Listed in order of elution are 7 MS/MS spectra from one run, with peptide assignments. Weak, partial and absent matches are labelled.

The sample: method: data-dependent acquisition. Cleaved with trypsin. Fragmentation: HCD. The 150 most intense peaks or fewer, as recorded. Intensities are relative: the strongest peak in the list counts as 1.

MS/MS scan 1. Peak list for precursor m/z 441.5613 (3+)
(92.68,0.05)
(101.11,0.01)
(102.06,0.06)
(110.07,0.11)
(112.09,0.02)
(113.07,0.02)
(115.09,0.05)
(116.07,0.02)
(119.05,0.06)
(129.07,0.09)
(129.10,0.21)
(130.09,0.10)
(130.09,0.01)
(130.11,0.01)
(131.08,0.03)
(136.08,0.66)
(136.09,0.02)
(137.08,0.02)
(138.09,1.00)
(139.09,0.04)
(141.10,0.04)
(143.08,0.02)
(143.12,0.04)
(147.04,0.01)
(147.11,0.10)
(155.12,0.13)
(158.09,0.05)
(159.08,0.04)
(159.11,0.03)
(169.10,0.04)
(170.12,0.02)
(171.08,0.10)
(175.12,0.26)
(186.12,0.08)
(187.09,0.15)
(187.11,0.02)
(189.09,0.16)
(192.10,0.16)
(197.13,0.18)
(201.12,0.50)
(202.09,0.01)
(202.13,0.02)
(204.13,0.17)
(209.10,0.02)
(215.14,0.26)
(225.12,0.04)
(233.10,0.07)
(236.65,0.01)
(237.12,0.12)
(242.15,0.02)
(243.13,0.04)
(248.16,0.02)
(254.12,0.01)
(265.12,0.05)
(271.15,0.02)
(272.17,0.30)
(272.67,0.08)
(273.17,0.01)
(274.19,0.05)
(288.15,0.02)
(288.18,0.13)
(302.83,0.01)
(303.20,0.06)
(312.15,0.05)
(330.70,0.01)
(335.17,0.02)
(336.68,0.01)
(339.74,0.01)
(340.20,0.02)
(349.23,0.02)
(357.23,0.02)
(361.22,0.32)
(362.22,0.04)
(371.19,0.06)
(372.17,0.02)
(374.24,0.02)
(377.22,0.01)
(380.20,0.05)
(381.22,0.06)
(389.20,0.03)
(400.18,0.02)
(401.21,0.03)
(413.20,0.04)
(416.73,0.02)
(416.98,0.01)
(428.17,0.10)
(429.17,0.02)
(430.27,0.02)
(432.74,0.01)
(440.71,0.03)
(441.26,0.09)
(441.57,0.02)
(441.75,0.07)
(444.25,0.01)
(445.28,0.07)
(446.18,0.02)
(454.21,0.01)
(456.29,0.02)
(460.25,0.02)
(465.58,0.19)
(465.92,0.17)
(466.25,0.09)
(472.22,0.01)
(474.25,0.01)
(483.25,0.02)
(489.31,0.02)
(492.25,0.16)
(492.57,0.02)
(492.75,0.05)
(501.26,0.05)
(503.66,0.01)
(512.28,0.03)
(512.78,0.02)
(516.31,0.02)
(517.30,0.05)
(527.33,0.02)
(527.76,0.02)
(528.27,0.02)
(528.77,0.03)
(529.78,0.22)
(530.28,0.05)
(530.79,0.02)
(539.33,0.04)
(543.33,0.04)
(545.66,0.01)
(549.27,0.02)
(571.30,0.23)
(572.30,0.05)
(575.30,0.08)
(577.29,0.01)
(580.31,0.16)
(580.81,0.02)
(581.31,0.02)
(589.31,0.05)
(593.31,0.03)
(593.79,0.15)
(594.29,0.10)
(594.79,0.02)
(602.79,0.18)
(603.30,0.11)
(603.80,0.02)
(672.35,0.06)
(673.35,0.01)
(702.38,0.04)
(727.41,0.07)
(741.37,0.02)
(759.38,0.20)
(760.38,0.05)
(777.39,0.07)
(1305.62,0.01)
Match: YTGNK[+57.0215]DAAAAVGK, probability 0.70
Matched peaks: 136.08 (Y immonium) | 571.30 (y12-H2O++) | 529.78 (y11++) | 129.10 (y1-H2O+) | 204.13 (y2+) | 580.31 (y12++) | 237.12 (a2+) | 130.09 (y1-NH3+) | 147.11 (y1+) | 186.12 (y2-H2O+) | 445.28 (y5+) | 303.20 (y3+) | 530.28 (y11++ 13C) | 265.12 (b2+) | 702.38 (y8+) | 374.24 (y4+) | 516.31 (y6+) | 530.79 (y11++ 13C2) | 580.81 (y12++ 13C) | 137.08 (Y immonium 13C) | 187.11 (y2-NH3+) | 581.31 (y12++ 13C2) | 242.15 (int AAV) | 444.25 (y9++) | 101.11 (K immonium) | 472.22 (int GNK[+57.0215]D) | 130.11 (y1-H2O+ 13C)

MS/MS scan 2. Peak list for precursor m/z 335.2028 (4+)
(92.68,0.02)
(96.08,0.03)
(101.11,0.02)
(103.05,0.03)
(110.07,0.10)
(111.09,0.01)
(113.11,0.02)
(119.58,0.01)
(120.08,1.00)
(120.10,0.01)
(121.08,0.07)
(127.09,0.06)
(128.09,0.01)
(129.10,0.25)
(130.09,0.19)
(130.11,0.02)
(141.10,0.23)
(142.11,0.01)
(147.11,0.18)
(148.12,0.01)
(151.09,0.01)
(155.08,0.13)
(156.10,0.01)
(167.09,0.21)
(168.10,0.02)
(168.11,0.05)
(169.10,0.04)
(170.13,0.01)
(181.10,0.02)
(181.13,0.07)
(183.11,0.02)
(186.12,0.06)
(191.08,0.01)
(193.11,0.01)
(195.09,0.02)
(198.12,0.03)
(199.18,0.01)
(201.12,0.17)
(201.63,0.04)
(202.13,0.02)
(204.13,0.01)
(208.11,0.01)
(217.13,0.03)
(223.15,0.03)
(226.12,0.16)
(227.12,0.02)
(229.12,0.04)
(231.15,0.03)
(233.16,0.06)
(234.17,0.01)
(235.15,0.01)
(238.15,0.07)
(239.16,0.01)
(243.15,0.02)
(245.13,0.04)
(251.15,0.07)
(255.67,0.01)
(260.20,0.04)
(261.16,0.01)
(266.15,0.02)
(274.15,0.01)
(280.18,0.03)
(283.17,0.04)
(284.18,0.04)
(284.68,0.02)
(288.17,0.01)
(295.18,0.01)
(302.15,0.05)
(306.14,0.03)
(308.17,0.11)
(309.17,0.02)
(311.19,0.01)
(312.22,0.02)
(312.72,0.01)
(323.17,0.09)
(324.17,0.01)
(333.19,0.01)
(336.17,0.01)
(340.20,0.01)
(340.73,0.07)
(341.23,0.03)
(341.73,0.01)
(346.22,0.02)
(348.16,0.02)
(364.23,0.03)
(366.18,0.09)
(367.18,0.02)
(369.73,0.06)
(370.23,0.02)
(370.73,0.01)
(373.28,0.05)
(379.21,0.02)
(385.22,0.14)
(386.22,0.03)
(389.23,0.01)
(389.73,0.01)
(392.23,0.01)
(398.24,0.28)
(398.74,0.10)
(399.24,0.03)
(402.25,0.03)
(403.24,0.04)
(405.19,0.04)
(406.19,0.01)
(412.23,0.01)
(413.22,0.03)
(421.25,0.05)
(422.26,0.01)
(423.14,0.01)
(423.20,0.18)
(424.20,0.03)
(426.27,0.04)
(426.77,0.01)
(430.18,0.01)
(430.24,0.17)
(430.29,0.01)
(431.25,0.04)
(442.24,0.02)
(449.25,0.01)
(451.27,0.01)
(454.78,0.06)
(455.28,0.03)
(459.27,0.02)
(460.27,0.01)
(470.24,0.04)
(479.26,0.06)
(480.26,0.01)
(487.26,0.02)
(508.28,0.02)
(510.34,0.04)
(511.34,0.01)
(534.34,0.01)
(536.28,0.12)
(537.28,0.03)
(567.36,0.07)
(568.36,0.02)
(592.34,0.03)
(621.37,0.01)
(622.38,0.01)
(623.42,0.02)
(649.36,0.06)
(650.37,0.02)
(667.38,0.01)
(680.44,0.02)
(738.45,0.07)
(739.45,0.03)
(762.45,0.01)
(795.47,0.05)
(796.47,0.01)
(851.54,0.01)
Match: KGPFIDLH[+57.0215]LLK, probability 0.55; else [+57.0215]-KGPFIDLHLLK, probability 0.15
Matched peaks for the leading candidate: 120.08 (F immonium) | 398.24 (y6++) | 129.10 (y1-H2O+) | 130.09 (y1-NH3+) | 423.20 (int DLH[+57.0215]) | 147.11 (y1+) | 430.24 (b4+) | 201.12 (int ID-CO) | 155.08 (int GP) | 536.28 (int IDLH[+57.0215]) | 308.17 (int LH[+57.0215]) | 398.74 (y6++ 13C) | 110.07 (H immonium) | 121.08 (F immonium 13C) | 567.36 (y4+) | 340.73 (y5++) | 454.78 (y7++) | 233.16 (int FI-CO) | 127.09 (int GP-CO) | 186.12 (b2+) | 795.47 (y6+) | 421.25 (int LH[+57.0215]L) | 168.11 (b2-H2O+) | 302.15 (int GPF) | 373.28 (y3+) | 229.12 (int ID) | 284.18 (y4++) | 260.20 (y2+) | 431.25 (b4+ 13C) | 169.10 (b2-NH3+) | 245.13 (int PF) | 283.17 (b3+) | 399.24 (y6++ 13C2) | 424.20 (int DLH[+57.0215] 13C) | 217.13 (int PF-CO) | 413.22 (b4-NH3+) | 280.18 (int LH[+57.0215]-CO) | 537.28 (int IDLH[+57.0215] 13C) | 402.25 (a4+) | 455.28 (y7++ 13C) | 341.23 (y5++ 13C) | 202.13 (int ID-CO 13C) | 568.36 (y4+ 13C) | 680.44 (y5+) | 266.15 (b3-NH3+) | 101.11 (a1+) | 309.17 (int LH[+57.0215] 13C) | 284.68 (y4++ 13C) | 130.11 (y1-H2O+ 13C) | 796.47 (y6+ 13C) | 412.23 (b4-H2O+) | 422.26 (int LH[+57.0215]L 13C) | 148.12 (y1+ 13C) | 261.16 (int FI) | 234.17 (int FI-CO 13C) | 389.23 (y6-H2O++) | 389.73 (y6-NH3++) | 341.73 (y5++ 13C2) | 534.34 (int LH[+57.0215]LL)

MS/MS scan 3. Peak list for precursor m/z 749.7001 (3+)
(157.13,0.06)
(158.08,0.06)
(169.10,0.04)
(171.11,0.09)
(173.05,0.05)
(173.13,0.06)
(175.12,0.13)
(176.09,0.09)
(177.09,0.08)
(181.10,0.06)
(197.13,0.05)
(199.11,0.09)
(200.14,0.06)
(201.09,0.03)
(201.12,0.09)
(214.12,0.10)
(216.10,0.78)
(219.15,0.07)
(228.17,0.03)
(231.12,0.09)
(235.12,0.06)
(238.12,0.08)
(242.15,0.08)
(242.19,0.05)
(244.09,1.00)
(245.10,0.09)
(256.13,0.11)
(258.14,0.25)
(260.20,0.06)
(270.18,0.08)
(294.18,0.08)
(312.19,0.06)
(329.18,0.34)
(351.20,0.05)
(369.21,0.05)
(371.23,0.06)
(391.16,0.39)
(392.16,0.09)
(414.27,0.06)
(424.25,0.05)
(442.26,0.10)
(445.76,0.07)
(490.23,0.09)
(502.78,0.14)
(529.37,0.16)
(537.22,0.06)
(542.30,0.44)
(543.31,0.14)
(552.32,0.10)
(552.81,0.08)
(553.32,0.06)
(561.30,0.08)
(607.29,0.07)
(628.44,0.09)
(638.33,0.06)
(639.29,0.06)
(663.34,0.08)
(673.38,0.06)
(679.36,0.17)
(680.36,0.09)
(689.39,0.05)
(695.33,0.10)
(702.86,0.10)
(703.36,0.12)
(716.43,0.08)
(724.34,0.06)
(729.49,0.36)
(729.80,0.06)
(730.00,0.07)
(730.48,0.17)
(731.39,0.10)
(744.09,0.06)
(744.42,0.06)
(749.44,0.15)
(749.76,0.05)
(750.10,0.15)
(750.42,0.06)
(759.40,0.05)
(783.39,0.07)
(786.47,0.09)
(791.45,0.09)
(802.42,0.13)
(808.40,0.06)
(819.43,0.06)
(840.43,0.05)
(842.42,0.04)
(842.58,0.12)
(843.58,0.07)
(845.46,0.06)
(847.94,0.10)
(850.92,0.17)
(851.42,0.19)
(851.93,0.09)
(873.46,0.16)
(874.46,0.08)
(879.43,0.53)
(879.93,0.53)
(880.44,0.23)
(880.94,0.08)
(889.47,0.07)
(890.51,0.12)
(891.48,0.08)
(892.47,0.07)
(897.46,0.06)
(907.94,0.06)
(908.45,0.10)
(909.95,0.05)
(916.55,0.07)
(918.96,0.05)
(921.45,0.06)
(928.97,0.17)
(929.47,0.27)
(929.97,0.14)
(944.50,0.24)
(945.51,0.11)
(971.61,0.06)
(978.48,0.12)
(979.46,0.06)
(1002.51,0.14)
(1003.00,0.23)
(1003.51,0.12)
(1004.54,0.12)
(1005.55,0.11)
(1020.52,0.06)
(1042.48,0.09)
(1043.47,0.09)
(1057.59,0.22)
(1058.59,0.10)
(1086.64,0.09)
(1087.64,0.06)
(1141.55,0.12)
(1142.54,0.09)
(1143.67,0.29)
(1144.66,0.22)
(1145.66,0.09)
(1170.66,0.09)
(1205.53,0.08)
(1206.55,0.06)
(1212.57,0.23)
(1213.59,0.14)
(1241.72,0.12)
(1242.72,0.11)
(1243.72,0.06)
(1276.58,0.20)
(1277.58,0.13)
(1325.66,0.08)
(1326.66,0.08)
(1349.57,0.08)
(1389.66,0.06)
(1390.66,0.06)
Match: [+57.0215]-DAFVGPTLIAYSM[+15.9949]EHPGAAAR, probability 0.55; else D[+57.0215]AFVGPTLIAYSM[+15.9949]EHPGAAAR, probability 0.15
Matched peaks for the leading candidate: 244.09 (b2+) | 216.10 (a2+) | 879.43 (y17++) | 879.93 (y17++ 13C) | 542.30 (y6+) | 391.16 (b3+) | 929.47 (y18++ 13C) | 880.44 (y17++ 13C2) | 1212.57 (y12-CH4SO+) | 1276.58 (y12+) | 851.42 (y16++ 13C) | 850.92 (y16++) | 928.97 (y18++) | 679.36 (y7+) | 929.97 (y18++ 13C2) | 543.31 (y6+ 13C) | 1002.51 (y19++) | 175.12 (y1+) | 1277.58 (y12+ 13C) | 978.48 (y10-CH4SO+) | 256.13 (int GPT) | 695.33 (y13++) | 214.12 (int AAA) | 851.93 (y16++ 13C2) | 680.36 (y7+ 13C) | 490.23 (b4+) | 1043.47 (y10+ 13C) | 245.10 (b2+ 13C) | 1042.48 (y10+) | 392.16 (b3+ 13C) | 238.12 (int GPT-H2O) | 1205.53 (y11+) | 663.34 (y13-CH4SO++) | 1325.66 (y13-CH4SO+) | 880.94 (y17++ 13C3) | 1326.66 (y13-CH4SO+ 13C) | 294.18 (int PTL-H2O) | 312.19 (int PTL) | 808.40 (y8+) | 1390.66 (y13+ 13C) | 1389.66 (y13+) | 173.05 (b1+) | 840.43 (b8-H2O+) | 369.21 (int GPTL)

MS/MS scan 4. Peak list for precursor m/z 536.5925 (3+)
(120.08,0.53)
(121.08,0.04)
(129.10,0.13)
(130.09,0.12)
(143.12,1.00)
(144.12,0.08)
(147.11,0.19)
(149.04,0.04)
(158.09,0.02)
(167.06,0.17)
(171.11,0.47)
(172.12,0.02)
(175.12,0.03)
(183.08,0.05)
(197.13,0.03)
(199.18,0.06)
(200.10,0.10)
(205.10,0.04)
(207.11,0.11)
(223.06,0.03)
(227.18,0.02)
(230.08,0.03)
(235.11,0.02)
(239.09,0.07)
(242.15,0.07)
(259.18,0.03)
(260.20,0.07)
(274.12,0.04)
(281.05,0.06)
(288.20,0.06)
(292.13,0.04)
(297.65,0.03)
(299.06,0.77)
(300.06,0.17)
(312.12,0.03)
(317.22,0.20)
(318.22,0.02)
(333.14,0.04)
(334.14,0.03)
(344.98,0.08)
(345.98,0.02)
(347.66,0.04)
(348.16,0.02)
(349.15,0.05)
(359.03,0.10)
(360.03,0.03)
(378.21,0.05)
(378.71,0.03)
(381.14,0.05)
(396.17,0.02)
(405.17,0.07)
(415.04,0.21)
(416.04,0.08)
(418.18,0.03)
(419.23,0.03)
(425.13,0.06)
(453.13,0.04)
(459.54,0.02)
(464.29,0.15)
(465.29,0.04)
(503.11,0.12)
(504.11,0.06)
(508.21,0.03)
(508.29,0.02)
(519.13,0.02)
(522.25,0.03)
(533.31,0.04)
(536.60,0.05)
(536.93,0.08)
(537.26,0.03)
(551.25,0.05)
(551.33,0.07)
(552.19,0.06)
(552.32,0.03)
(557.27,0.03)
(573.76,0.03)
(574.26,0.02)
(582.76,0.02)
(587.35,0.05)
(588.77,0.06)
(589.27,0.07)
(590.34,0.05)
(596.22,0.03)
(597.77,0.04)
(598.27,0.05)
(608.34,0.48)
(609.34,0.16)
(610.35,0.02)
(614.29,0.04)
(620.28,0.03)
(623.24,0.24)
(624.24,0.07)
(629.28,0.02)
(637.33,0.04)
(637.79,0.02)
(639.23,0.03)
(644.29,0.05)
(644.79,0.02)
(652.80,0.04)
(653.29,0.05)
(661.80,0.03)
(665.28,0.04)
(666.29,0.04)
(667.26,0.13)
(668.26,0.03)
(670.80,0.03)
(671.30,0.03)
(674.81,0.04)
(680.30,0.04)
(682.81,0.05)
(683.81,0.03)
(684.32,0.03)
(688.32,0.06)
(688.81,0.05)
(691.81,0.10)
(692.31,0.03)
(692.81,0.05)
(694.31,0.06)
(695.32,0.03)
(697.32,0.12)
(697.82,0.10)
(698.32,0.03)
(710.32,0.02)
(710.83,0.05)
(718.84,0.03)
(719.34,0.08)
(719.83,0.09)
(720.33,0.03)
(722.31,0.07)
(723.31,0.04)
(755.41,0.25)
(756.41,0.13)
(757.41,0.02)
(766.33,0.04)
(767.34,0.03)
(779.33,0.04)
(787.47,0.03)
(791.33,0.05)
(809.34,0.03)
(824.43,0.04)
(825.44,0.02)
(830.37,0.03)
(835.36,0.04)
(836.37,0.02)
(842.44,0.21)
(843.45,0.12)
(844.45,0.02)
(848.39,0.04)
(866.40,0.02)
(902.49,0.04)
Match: GLAQGTDVSFGSFGLK, carrying an aluminium ion in place of three protons (+23.958 Da) at an undetermined site, probability 0.90
Matched peaks: 143.12 (a2+) | 120.08 (F immonium) | 608.34 (y6+) | 171.11 (b2+) | 755.41 (y7+) | 842.44 (y8+) | 317.22 (y3+) | 147.11 (y1+) | 609.34 (y6+ 13C) | 464.29 (y4+) | 756.41 (y7+ 13C) | 667.26 (b7+) | 129.10 (y1-H2O+) | 130.09 (y1-NH3+) | 843.45 (y8+ 13C) | 207.11 (int SF-CO) | 200.10 (int AQ) | 719.83 (y14++ 13C) | 719.34 (y14++) | 144.12 (a2+ 13C) | 242.15 (b3+) | 260.20 (y2+) | 349.15 (int GSFG) | 378.21 (y7++) | 824.43 (y8-H2O+) | 766.33 (b8+) | 674.81 (y13-H2O++) | 205.10 (int FG) | 121.08 (F immonium 13C) | 465.29 (y4+ 13C) | 274.12 (int SFG-H2O) | 292.13 (int SFG) | 835.36 (b9-H2O+) | 533.31 (y5-H2O+) | 767.34 (b8+ 13C) | 668.26 (b7+ 13C) | 378.71 (y7++ 13C) | 318.22 (y3+ 13C) | 710.32 (y14-H2O++) | 836.37 (b9-H2O+ 13C) | 235.11 (int SF) | 172.12 (b2+ 13C) | 610.35 (y6+ 13C2) | 825.44 (y8-H2O+ 13C) | 844.45 (y8+ 13C2) | 582.76 (y11-NH3++) | 757.41 (y7+ 13C2)

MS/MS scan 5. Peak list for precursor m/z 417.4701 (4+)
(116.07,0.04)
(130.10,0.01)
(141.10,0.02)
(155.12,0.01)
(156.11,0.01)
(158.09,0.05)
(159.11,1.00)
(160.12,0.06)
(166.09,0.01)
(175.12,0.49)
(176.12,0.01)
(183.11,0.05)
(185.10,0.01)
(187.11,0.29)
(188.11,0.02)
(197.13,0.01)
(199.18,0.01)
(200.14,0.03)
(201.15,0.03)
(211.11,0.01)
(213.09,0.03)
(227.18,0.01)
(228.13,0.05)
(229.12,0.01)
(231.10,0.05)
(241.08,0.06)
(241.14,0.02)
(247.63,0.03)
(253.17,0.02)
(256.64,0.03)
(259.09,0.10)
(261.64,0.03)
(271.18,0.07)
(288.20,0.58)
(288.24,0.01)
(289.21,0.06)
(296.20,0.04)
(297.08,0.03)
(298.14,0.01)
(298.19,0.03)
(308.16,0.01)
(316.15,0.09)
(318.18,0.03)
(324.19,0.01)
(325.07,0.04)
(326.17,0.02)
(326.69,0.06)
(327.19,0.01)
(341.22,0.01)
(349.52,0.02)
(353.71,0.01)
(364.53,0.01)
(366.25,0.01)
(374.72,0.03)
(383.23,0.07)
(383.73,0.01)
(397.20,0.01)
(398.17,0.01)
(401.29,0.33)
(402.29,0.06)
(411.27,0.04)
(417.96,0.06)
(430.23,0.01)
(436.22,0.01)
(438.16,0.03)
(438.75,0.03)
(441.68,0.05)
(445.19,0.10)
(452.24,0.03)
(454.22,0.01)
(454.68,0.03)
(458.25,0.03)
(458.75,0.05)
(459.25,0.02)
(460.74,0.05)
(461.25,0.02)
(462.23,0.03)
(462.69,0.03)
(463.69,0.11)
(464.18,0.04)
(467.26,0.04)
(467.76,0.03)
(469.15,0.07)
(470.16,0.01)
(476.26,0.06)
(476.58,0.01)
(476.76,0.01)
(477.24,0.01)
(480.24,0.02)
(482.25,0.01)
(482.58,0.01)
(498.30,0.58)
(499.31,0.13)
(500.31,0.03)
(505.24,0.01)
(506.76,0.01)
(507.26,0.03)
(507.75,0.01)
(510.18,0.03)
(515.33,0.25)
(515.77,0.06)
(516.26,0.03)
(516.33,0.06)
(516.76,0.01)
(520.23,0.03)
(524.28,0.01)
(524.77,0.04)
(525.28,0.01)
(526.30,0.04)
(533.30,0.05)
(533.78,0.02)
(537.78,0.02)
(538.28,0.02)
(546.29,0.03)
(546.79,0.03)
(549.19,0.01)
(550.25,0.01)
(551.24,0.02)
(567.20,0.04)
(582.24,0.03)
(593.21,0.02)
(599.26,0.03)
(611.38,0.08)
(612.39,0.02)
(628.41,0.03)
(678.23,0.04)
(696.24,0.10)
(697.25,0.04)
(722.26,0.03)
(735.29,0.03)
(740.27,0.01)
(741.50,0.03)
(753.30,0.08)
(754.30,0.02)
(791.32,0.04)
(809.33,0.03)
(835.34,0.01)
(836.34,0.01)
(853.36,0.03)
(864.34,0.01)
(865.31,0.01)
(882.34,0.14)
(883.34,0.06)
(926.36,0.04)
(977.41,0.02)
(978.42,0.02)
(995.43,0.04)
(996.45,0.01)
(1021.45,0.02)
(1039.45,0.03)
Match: SVEELNTELLNLLR with an aluminium ion in place of three protons (+23.958 Da); the site is not settled, probability 0.90
Matched peaks: 159.11 (a2+) | 288.20 (y2+) | 498.30 (y4-NH3+) | 175.12 (y1+) | 401.29 (y3+) | 187.11 (b2+) | 515.33 (y4+) | 499.31 (y4-NH3+ 13C) | 259.09 (int EE) | 445.19 (b4+) | 316.15 (b3+) | 611.38 (y5-NH3+) | 271.18 (y2-NH3+) | 289.21 (y2+ 13C) | 241.08 (int EE-H2O) | 160.12 (a2+ 13C) | 516.33 (y4+ 13C) | 402.29 (y3+ 13C) | 158.09 (y1-NH3+) | 228.13 (int LN) | 231.10 (int EE-CO) | 926.36 (b8+) | 628.41 (y5+) | 1039.45 (b9+) | 438.75 (y7-H2O++) | 201.15 (y3++) | 546.79 (y9-H2O++ 13C) | 546.29 (y9-H2O++) | 200.14 (int LN-CO) | 500.31 (y4-NH3+ 13C2) | 741.50 (y6+) | 188.11 (b2+ 13C) | 612.39 (y5-NH3+ 13C) | 1021.45 (b9-H2O+) | 227.18 (int LL) | 211.11 (int VE-H2O) | 341.22 (int LLN) | 176.12 (y1+ 13C) | 199.18 (int LL-CO) | 229.12 (int VE) | 298.14 (b3-H2O+)

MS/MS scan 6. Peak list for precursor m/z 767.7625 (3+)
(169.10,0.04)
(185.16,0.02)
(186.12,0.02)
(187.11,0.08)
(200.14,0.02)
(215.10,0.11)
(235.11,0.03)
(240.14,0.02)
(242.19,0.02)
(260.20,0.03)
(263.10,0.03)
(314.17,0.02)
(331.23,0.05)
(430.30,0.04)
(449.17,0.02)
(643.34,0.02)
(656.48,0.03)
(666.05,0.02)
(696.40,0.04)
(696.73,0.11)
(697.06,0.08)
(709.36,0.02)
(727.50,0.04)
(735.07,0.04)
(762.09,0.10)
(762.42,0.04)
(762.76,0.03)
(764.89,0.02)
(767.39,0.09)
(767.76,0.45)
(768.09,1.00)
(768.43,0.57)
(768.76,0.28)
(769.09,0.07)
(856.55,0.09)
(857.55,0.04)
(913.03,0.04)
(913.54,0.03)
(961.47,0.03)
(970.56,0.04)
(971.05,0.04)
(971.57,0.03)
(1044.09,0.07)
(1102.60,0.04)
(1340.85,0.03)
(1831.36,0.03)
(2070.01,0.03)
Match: VDFDADK[+57.0215]LKENLEALLVALK, probability 0.30; else VDFDAD[+57.0215]KLKENLEALLVALK, probability 0.20; else VDFDADKLK[+57.0215]ENLEALLVALK, probability 0.10; else VDFDADKLKE[+57.0215]NLEALLVALK, probability 0.10
Matched peaks for the leading candidate: 768.09 (parent+++ 13C) | 768.43 (parent+++ 13C2) | 767.76 (parent+++) | 768.76 (parent+++ 13C3) | 215.10 (b2+) | 762.09 (parent-NH3+++) | 856.55 (y8+) | 187.11 (a2+) | 1044.09 (y18++) | 331.23 (y3+) | 696.40 (y18+++) | 762.42 (parent-NH3+++ 13C) | 727.50 (y7+) | 970.56 (y17++) | 857.55 (y8+ 13C) | 913.03 (y16++) | 430.30 (y4+) | 260.20 (y2+) | 762.76 (parent-NH3+++ 13C2) | 961.47 (b8+) | 656.48 (y6+) | 235.11 (int DF-CO) | 263.10 (int DF) | 242.19 (y2-H2O+) | 449.17 (int DFDA) | 314.17 (int LEA)

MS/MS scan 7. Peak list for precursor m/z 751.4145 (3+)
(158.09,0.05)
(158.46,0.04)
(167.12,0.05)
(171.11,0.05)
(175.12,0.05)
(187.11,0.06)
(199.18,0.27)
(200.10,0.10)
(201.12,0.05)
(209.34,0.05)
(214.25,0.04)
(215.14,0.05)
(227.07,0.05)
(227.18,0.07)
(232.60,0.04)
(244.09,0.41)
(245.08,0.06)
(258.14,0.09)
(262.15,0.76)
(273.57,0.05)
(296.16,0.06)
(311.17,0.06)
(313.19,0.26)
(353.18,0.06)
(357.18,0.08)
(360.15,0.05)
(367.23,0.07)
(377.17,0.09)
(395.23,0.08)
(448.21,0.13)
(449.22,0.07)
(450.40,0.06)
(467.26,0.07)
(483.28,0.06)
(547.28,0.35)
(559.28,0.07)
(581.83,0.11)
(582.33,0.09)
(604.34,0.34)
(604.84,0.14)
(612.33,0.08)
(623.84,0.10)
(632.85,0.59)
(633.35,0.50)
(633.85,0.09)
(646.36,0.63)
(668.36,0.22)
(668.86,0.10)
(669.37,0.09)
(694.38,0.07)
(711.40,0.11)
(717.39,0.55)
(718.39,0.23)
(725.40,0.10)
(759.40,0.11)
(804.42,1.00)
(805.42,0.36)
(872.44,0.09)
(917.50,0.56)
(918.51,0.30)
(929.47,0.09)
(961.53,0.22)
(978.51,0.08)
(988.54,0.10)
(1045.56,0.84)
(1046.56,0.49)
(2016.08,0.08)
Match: QAIVAEVSE[-18.0106]VAKGALSAVVADSR, probability 0.55; else QAIVAEVS[-18.0106]EVAKGALSAVVADSR, probability 0.20
Matched peaks for the leading candidate: 804.42 (y8+) | 1045.56 (y11+) | 262.15 (y2+) | 632.85 (b13++) | 917.50 (y9+) | 717.39 (y7+) | 633.35 (b13++ 13C) | 1046.56 (y11+ 13C) | 805.42 (y8+ 13C) | 547.28 (y5+) | 604.34 (b12++) | 918.51 (y9+ 13C) | 313.19 (b3+) | 718.39 (y7+ 13C) | 668.36 (b14++) | 961.53 (y20-H2O++) | 604.84 (b12++ 13C) | 448.21 (y4+) | 711.40 (b7+) | 668.86 (b14++ 13C) | 200.10 (b2+) | 988.54 (y10+) | 623.84 (b13-H2O++) | 633.85 (b13++ 13C2) | 669.37 (b14++ 13C2) | 258.14 (int SAV) | 377.17 (y3+) | 395.23 (b4-NH3+) | 612.33 (b6+) | 694.38 (b7-NH3+) | 449.22 (y4+ 13C) | 187.11 (int VS) | 296.16 (b3-NH3+) | 201.12 (int LS) | 175.12 (y1+) | 171.11 (int VA) | 360.15 (y3-NH3+) | 158.09 (y1-NH3+)